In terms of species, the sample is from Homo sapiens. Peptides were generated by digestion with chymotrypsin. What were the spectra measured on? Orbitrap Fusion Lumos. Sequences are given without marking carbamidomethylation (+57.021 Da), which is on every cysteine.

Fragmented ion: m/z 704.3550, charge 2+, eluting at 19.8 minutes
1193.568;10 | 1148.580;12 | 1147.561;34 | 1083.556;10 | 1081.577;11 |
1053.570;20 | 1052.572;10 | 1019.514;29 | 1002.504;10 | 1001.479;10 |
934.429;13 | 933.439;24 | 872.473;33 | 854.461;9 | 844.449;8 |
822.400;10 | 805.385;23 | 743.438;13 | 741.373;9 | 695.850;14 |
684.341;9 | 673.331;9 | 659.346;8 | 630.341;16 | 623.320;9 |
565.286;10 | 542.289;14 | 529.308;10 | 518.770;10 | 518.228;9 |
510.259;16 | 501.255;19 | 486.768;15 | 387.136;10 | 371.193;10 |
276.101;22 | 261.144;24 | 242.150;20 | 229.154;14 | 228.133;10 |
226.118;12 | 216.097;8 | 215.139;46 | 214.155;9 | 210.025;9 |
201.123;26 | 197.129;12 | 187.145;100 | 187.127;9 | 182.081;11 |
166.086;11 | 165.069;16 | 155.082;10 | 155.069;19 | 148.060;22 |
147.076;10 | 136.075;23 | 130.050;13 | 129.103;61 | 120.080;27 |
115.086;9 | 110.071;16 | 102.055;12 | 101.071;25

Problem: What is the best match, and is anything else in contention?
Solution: TLTKADLEM[+15.9949]QIE, 99%

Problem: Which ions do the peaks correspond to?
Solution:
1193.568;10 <y10> | 1148.580;12 <?> | 1147.561;34 <b10> | 1083.556;10 <?> | 1081.577;11 <?> |
1053.570;20 <?> | 1052.572;10 <?> | 1019.514;29 <b9> | 1002.504;10 <?> | 1001.479;10 <b9-H2O> |
934.429;13 <?> | 933.439;24 <?> | 872.473;33 <b8> | 854.461;9 <b8-H2O> | 844.449;8 <?> |
822.400;10 <?> | 805.385;23 <?> | 743.438;13 <b7> | 741.373;9 <?> | 695.850;14 <precursor-NH3^2+> |
684.341;9 <?> | 673.331;9 <?> | 659.346;8 <?> | 630.341;16 <b6> | 623.320;9 <?> |
565.286;10 <b10-H2O^2+> | 542.289;14 <?> | 529.308;10 <?> | 518.770;10 <?> | 518.228;9 <y4-H2O> |
510.259;16 <b9^2+> | 501.255;19 <b9-H2O^2+> | 486.768;15 <?> | 387.136;10 <?> | 371.193;10 <y3-H2O> |
276.101;22 <int M[+15.9949]Q> | 261.144;24 <y2> | 242.150;20 <int QI> | 229.154;14 <?> | 228.133;10 <?> |
226.118;12 <?> | 216.097;8 <?> | 215.139;46 <b2> | 214.155;9 <int QI-CO> | 210.025;9 <?> |
201.123;26 <?> | 197.129;12 <b2-H2O> | 187.145;100 <a2> | 187.127;9 <?> | 182.081;11 <?> |
166.086;11 <?> | 165.069;16 <?> | 155.082;10 <?> | 155.069;19 <?> | 148.060;22 <y1> |
147.076;10 <?> | 136.075;23 <?> | 130.050;13 <y1-H2O> | 129.103;61 <?> | 120.080;27 <?> |
115.086;9 <?> | 110.071;16 <?> | 102.055;12 <immonium E> | 101.071;25 <immonium Q>

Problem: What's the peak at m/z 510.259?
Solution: The peak at m/z 510.259 comes from b9^2+, that is, the first 9 residues (TLTKADLEM), charge 2+.

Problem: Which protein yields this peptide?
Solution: Keratin, type I cytoskeletal 10 (KRT10, P13645), residues 263 to 274.

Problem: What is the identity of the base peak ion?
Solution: You are looking at a2 at m/z 187.145, which corresponds to the first 2 residues (TL), charge 1+, minus CO.